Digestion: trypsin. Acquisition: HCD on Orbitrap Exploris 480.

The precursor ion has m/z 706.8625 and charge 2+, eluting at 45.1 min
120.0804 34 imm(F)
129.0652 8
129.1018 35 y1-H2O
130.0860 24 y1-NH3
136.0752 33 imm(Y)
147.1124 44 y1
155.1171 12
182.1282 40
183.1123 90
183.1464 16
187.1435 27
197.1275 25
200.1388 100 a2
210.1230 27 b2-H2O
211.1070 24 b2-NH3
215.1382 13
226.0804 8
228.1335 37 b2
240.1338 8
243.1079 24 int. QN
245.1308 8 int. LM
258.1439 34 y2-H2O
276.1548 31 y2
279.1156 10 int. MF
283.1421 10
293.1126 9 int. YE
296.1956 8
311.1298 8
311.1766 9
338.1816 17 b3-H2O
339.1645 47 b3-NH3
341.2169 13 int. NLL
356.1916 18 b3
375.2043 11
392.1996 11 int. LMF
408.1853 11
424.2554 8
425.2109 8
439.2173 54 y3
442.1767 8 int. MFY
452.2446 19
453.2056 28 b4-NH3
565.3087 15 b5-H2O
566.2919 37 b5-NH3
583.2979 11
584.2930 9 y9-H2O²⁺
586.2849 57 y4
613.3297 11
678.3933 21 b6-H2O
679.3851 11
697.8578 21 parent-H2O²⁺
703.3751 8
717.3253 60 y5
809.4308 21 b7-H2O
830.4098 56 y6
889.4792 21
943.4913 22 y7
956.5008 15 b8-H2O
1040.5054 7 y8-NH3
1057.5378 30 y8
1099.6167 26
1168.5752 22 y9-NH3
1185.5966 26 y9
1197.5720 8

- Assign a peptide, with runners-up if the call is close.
  QVQNLLMFYEK - secure, 99%